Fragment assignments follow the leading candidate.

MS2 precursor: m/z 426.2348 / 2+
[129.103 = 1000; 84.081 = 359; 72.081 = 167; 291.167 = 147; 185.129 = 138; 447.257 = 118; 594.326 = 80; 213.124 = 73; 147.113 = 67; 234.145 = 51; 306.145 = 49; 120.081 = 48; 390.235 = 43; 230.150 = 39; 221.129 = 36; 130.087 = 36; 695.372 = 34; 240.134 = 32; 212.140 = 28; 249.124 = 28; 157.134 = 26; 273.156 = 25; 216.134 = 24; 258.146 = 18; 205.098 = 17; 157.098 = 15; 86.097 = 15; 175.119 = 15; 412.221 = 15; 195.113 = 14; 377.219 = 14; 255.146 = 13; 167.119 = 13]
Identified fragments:
imm V: 72.081
imm K-NH3: 84.081
imm F: 120.081
a1: 129.103
y1-NH3: 130.087
y1: 147.113
b1: 157.098
internal FG: 205.098
y2-H2O: 216.134
internal TF-CO: 221.129
a2: 230.150
y2: 234.145
b2-H2O: 240.134
internal TF: 249.124
b2: 258.146
y3-H2O: 273.156
y3: 291.167
internal TFG: 306.145
a3: 377.219
y4: 390.235
y5: 447.257
y6: 594.326
y7: 695.372
Rank 1: (+57.02)-VTFGVGSK, fairly confident, 90%
Mods: carbamidomethylation on the N-terminus | Error: +0.2 ppm | Bond coverage: 7 of 7 | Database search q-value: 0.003 | Neutral mass: 850.455 Da | Residues whose order the peaks leave open: none

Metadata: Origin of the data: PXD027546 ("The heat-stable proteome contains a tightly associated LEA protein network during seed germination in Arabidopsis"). Organism of origin: Arabidopsis thaliana. The sample: strain: Col-0; genotype: wild type; extract: heat-stable protein fraction. Digested with trypsin. Fragmentation was carried out by HCD, with Q Exactive HF as the instrument.